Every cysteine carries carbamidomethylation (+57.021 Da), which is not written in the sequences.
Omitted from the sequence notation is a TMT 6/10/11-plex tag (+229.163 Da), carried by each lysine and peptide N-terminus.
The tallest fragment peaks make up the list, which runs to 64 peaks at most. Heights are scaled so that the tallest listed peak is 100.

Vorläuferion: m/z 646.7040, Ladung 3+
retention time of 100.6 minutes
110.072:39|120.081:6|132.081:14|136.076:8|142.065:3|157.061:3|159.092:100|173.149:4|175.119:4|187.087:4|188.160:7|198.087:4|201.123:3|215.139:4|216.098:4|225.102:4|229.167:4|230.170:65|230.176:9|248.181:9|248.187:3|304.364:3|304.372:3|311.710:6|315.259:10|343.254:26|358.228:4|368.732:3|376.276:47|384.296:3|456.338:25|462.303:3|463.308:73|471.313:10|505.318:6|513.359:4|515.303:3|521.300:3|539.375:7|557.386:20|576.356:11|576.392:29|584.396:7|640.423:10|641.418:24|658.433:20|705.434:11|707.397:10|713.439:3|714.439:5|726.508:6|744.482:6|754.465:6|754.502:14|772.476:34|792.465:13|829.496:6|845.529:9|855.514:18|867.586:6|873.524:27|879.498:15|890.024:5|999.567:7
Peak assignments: 159.092 (imm. W), 198.087 (internal TN-18), 201.123 (internal LS), 215.139 (internal LT), 216.098 (internal TN), 230.170 (tag ion), 315.259 (a1), 343.254 (b1), 376.276 (y1), 456.338 (b2), 463.308 (y2), 539.375 (b3-18), 557.386 (b3), 576.392 (y3), 640.423 (b4-18), 658.433 (b4), 705.434 (y4), 744.482 (a5), 754.465 (b5-18), 772.476 (b5), 792.465 (y5), 845.529 (a6), 855.514 (b6-18), 873.524 (b6), 879.498 (y6)
ID: ILTTNTWSSELSK
Posterior probability: 99%
Formula: C81[13C]8H146N18[15N]2O27; Mass error: +1.4 ppm; Intensity explained: 68%; Protein: UDP-glucose 6-dehydrogenase (UGDH, O60701); Position in protein: 208-220; Species: Homo sapiens

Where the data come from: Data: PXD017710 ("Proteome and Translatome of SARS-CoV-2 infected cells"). The sample originates from Homo sapiens. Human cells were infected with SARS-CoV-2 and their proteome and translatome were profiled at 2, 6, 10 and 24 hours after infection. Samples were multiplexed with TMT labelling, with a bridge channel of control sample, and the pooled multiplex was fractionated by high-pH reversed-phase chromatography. Sample details: run type: fraction series; material: cells; fraction: 6. The digesting enzyme was trypsin. The measurements used Q Exactive HF as the mass spectrometer and HCD for fragmentation.